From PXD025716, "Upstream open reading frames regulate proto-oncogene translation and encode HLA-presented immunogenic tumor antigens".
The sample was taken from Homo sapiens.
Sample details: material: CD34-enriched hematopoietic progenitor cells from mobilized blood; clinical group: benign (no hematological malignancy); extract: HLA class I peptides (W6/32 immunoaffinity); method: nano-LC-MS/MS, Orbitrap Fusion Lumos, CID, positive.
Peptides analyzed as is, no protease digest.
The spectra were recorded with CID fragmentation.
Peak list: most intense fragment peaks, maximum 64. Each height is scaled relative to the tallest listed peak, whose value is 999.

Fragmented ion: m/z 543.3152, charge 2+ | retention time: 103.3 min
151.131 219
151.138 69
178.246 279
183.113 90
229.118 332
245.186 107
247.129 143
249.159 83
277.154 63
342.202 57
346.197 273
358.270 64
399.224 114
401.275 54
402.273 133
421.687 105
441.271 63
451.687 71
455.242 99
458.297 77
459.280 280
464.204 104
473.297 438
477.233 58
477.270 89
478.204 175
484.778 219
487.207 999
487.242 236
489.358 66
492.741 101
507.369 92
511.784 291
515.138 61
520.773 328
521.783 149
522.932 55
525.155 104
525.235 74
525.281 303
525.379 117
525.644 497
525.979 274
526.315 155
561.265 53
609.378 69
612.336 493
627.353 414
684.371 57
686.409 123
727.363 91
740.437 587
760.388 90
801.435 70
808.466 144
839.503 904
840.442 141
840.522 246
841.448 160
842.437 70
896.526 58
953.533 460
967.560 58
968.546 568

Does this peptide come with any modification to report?
Nope.

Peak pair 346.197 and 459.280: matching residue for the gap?
Between the peaks lies a gap of 113.083, matching leucine or isoleucine (L/I), for which the residue mass is 113.084.

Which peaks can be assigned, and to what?
247.129	y2 +EV
346.197	y3 +V
459.280	y4 +L
760.388	y6 +DW
441.271	b4
627.353	b5 +W
740.437	b6 +L
839.503	b7 +V
968.546	b8 +E
229.118	y2-H2O
841.448	y7-H2O
342.202	LVE internal

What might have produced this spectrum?
ILVDWLVEV (firm)

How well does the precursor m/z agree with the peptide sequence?
We calculate m/z 543.3157, so the error is -0.9 ppm.

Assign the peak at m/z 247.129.
Identity of m/z 247.129: y2 - the last 2 residues (EV), charge 1+.